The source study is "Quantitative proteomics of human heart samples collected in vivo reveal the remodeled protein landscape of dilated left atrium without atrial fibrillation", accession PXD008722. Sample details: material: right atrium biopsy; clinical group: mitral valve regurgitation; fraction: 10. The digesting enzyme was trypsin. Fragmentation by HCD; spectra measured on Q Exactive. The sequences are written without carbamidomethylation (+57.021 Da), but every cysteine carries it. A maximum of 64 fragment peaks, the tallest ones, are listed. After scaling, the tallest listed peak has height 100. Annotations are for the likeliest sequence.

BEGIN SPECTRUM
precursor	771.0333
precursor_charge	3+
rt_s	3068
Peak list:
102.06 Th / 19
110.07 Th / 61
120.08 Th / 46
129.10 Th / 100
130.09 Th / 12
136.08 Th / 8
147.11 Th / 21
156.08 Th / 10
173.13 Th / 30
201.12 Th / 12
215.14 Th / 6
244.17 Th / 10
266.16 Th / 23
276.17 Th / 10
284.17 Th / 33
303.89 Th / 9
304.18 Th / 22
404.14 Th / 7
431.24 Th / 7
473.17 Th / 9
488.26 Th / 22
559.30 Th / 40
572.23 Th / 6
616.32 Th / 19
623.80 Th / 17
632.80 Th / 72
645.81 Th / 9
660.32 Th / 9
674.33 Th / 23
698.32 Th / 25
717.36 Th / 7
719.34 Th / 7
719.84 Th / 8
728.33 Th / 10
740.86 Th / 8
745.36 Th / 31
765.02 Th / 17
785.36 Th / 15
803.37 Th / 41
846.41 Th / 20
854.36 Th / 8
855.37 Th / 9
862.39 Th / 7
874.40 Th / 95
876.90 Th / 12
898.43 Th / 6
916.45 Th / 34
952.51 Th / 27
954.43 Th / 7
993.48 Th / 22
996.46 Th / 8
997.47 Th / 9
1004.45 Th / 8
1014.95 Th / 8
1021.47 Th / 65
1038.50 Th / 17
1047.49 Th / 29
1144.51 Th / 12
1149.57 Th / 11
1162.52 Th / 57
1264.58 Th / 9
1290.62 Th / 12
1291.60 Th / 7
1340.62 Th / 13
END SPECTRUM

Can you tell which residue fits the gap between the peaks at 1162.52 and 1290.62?
The interval measures 128.10 and matches lysine (K), residue mass 128.09.

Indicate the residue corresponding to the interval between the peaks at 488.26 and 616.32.
The observed gap, 128.06, agrees with the residue mass of glutamine (Q), 128.06.

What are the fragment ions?
147.11 -> y(1); 284.17 -> y(2); 431.24 -> y(3); 559.30 -> y(5); 674.33 -> y(6); 803.37 -> y(7); 916.45 -> y(8); 1047.49 -> y(9); 1162.52 -> y(10); 1290.62 -> y(11); 645.81 -> y(11)^2; 719.34 -> y(12)^2; 1004.45 -> y(17)^2; 304.18 -> b(2); 488.26 -> b(4); 616.32 -> b(5); 745.36 -> b(6); 874.40 -> b(7); 1021.47 -> b(8); 1149.57 -> b(9); 1264.58 -> b(10); 632.80 -> b(10)^2; 698.32 -> b(11)^2; 876.90 -> b(14)^2; 129.10 -> y(1)-18; 130.09 -> y(1)-17; 266.16 -> y(2)-18; 785.36 -> y(7)-18; 898.43 -> y(8)-18; 1144.51 -> y(10)-18; 728.33 -> b(6)-17; 623.80 -> b(10)-18^2; 846.41 -> a(7); 993.48 -> a(8); 765.02 -> parent-18^3; 276.17 -> int. FK; 102.06 -> E immonium; 110.07 -> H immonium; 120.08 -> F immonium; 719.84 -> y(12)^2 isotope

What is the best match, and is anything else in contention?
RFPSQEEFKDMIEDAGFHK [99%]

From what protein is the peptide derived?
2-methoxy-6-polyprenyl-1,4-benzoquinol methylase, mitochondrial (COQ5, Q5HYK3), residues 290 to 308.

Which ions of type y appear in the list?
y1, y2, y3, y5, y6, y7, y8, y9, y10, y11, y12 and y17.

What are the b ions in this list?
b2, b4, b5, b6, b7, b8, b9, b10, b11 and b14.

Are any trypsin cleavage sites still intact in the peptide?
2 (after R1 and K9).